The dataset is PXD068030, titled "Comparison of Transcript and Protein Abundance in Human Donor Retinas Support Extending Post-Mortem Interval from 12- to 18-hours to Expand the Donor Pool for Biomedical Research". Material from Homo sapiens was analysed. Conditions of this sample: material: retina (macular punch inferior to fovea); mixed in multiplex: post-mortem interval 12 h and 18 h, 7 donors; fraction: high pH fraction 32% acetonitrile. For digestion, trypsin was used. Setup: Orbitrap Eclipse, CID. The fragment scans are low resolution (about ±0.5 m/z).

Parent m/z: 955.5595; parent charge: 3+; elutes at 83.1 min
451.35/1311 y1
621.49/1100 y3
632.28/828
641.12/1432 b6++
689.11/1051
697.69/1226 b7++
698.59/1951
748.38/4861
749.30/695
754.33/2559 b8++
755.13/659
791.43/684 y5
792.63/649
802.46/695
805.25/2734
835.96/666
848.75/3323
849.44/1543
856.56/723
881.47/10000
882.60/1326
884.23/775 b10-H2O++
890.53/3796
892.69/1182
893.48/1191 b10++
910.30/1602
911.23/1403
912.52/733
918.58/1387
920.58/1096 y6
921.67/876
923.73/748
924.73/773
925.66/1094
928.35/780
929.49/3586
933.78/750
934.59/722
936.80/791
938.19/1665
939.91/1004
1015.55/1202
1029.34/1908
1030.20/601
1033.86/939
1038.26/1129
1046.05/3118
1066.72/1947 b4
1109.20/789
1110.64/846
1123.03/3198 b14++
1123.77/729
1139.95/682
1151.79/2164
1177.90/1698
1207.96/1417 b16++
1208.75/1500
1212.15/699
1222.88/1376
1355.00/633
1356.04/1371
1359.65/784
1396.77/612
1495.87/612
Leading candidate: [TMTpro]-K[TMTpro]VETITIIYDC[Carbamidomethyl]EGLGLK[TMTpro]
ID confidence: 0.99
Runners-up: nothing close
Chemical formula: C111[13C]21H221N23[15N]6O37S; Calculated monoisotopic mass: 2863.6551 Da; Precursor error: +0.6 ppm; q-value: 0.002; Protein: SEC14-like protein 2 (SEC14L2, O76054); Position in protein: 145-161; Species: Homo sapiens